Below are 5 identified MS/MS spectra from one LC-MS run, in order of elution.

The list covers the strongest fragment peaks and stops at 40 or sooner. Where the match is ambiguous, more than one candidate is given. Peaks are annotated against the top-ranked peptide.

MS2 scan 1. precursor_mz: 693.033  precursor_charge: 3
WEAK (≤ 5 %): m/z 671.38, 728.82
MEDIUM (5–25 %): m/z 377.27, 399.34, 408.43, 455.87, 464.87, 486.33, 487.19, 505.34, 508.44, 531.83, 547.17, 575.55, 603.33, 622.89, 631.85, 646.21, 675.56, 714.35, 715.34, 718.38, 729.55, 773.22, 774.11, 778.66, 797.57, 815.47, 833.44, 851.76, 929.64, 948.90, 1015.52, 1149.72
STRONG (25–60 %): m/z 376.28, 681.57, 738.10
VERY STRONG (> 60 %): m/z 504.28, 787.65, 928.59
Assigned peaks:
mz,ion
376.28,y1
504.28,y2
603.33,y3
718.38,y4
833.44,y5
531.83,y7++
1149.72,y8
575.55,y8++
631.85,y9++
487.19,b2
714.35,b4
815.47,b5
928.59,b6
464.87,b6++
1015.52,b7
508.44,b7++
738.10,b11++
787.65,b12++
486.33,y2-H2O
797.57,b5-H2O
671.38,b10-H2O++
728.82,b11-H2O++
622.89,b9++ or y9-H2O++
851.76,b13++ or y13-NH3++
377.27,y1 iso1
505.34,y2 iso1
715.34,b4 iso1
929.64,b6 iso1
Rank 1: [+229.1629]-EQGK[+42.0106]TISNDDDVQK[+229.1629]
Probability correct: 0.99
Mods: a TMT 6/10/11-plex tag on the N-terminus, acetylation on K4 and a TMT 6/10/11-plex tag on K14
Chemical formula: C81[13C]8H147N21[15N]2O33
Intensity explained: 77%
Bond coverage: 10 of 13
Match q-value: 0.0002
Species: Homo sapiens
Precursor neutral mass: 2076.077 Da

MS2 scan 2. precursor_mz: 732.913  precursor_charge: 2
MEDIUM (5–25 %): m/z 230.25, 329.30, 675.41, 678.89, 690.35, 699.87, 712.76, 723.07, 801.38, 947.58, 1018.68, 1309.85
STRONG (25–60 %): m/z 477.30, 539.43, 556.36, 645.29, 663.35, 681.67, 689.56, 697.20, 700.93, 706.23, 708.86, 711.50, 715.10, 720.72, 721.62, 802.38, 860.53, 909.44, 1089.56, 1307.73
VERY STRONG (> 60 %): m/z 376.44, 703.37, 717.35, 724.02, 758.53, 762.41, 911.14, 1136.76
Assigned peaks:
mz,ion
376.44,y3
762.41,y7
909.44,y8
1136.76,y10
329.30,b1
556.36,b3
703.37,b4
947.58,b6
1018.68,b7
1089.56,b8
539.43,b3-NH3
675.41,a4
724.02,parent-H2O++
Rank 1: [+229.1629]-VGK[+42.0106]FPFAANSR
Probability correct: 0.99
Mods: a TMT 6/10/11-plex tag on the N-terminus and acetylation on K3
Chemical formula: C65[13C]4H106N17[15N]O17
Intensity explained: 37%
Bond coverage: 6 of 10
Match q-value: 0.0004
Species: Homo sapiens
Precursor neutral mass: 1463.811 Da

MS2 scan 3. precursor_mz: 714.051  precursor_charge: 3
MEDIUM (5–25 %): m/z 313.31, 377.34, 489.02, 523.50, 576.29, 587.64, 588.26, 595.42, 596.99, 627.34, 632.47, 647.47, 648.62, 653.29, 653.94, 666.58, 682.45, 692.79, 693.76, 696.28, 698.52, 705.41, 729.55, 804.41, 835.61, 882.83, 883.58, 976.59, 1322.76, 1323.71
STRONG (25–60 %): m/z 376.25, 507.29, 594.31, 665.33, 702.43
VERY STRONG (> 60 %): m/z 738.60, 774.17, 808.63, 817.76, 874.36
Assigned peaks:
mz,ion
376.25,y1
507.29,y2
594.31,y3
665.33,y4
835.61,y5
627.34,b4
976.59,b7
489.02,b7++
596.99,b9++
653.29,b10++
738.60,b11++
774.17,b12++
817.76,b13++
882.83,b14++
576.29,y3-H2O
523.50,b8-H2O++
729.55,b11-H2O++
808.63,b13-H2O++
588.26,b9-H2O++ or b9-NH3++
874.36,b14-NH3++ or b14-H2O++
377.34,y1 iso1
595.42,y3 iso1
Rank 1: [+229.1629]-TPAQYDASELK[+42.0106]ASMK[+229.1629]
Probability correct: 0.99
Mods: a TMT 6/10/11-plex tag on the N-terminus, acetylation on K11 and a TMT 6/10/11-plex tag on K15
Chemical formula: C88[13C]8H156N20[15N]2O30S
Intensity explained: 76%
Bond coverage: 8 of 14
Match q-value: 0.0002
Precursor neutral mass: 2139.131 Da

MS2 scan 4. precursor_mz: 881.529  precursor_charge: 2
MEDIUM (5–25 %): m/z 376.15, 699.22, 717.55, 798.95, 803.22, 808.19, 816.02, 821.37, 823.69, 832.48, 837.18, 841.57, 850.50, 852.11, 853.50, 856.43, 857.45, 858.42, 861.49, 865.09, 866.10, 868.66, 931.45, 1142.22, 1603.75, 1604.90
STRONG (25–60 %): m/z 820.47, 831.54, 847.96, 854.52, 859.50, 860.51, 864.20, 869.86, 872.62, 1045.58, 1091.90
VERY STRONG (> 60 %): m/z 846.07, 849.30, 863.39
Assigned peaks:
mz,ion
376.15,y1
831.54,y5
1045.58,y7
717.55,b4
931.45,b6
699.22,b4-H2O
872.62,parent-H2O++
832.48,y5 iso1
Rank 1: [+229.1629]-TWTVVDAK[+42.0106]TLK[+229.1629]
Probability correct: 0.90
Mods: a TMT 6/10/11-plex tag on the N-terminus, acetylation on K8 and a TMT 6/10/11-plex tag on K11
Chemical formula: C76[13C]8H138N16[15N]2O22
Intensity explained: 17%
Bond coverage: 3 of 10
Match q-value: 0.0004
Species: Homo sapiens
Precursor neutral mass: 1761.043 Da

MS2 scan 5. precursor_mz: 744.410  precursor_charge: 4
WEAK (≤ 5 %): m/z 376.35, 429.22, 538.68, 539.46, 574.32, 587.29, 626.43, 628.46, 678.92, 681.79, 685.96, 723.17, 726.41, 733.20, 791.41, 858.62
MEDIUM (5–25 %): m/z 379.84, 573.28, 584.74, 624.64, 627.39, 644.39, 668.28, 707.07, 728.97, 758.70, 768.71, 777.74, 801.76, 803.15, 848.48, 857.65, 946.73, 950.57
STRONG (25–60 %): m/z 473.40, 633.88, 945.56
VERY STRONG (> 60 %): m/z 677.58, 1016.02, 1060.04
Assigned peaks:
mz,ion
573.28,y5
644.39,y6
791.41,y7
848.48,y8
945.56,y9
473.40,y9++
685.96,y12++
1060.04,y18++
707.07,y18+++
627.39,b4
857.65,b6
803.15,b12++
584.74,b13+++
633.88,b14+++
1016.02,b15++
728.97,b17+++
626.43,y6-H2O
574.32,y5 iso1
628.46,b4 iso1
858.62,b6 iso1
946.73,y9 iso1
Rank 1: [+229.1629]-LAVNMVPFPRLHFFMPGFAPLTSR
Probability correct: 0.99
Mods: a TMT 6/10/11-plex tag on the N-terminus
Chemical formula: C139[13C]4H217N34[15N]O30S2
Intensity explained: 69%
Bond coverage: 10 of 23
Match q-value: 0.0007
Precursor neutral mass: 2973.611 Da

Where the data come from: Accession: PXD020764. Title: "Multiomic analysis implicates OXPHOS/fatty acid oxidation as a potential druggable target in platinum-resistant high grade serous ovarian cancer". Organism(s): Homo sapiens. For digestion, trypsin was used. Instrument and fragmentation method: Orbitrap Fusion, CID. Expect fragment mass errors of up to 0.5 m/z.